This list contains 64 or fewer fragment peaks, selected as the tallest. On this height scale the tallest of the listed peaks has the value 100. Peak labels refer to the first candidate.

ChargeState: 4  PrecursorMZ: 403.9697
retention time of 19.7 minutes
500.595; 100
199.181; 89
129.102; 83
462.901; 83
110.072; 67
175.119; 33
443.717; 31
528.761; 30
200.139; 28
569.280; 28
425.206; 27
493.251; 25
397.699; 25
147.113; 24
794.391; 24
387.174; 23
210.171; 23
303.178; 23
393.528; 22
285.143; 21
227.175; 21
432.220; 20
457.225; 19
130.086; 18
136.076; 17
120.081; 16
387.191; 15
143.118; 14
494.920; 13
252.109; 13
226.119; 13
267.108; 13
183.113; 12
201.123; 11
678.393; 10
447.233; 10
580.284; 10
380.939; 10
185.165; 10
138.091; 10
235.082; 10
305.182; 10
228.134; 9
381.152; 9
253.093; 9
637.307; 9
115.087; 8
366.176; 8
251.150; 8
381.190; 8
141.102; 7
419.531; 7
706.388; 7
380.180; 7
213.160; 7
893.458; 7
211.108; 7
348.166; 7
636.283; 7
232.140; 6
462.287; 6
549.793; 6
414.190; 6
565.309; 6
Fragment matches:
- y_1+ +R, 175.119
- y_2+ +Q, 303.178
- y_3+ +E, 432.220
- y_4+ +H, 569.280
- y_4++, 285.143
- y_6+ +PQ, 794.391
- y_6++, 397.699
- y_7+ +V, 893.458
- y_7++, 447.233
- y_9++ +HE, 580.284
- y_9+++, 387.191
- y_10++ +N, 637.307
- y_10+++, 425.206
- y_11+++ +I, 462.901
- y_12+++ +L, 500.595
- b_2+ +IL, 227.175
- a_2+, 199.181
- internal IN-CO, 200.139
- internal PQ, 226.119
- internal IN, 228.134
- internal NH, 252.109
- internal HE, 267.108
- internal HEV-H2O, 348.166
- internal HEV, 366.176
- internal NHE, 381.152
- immonium H, 110.072
Interpretation: ILINHEVPQHEQR [99%]
PTMs: none | Elemental formula: C70H113N23O21 | Share of listed intensity explained: 56% | Bonds covered: 10 of 12 | Source protein: Uncharacterized protein YsfB (ysfB, P94536) | Species: Bacillus subtilis | Observed mass: 1611.850 Da | Order not fixed by the main ion series: H5-E6, P8-Q9

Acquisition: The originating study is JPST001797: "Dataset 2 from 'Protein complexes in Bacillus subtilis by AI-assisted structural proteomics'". Sample: Bacillus subtilis subsp. subtilis str. 168. The sample: strain: 168; material: cell debris (insoluble fraction); treatment: in-cell crosslinking with DSSO; fraction: SCX 14. Digestion: trypsin. Instrument used: Q Exactive HF.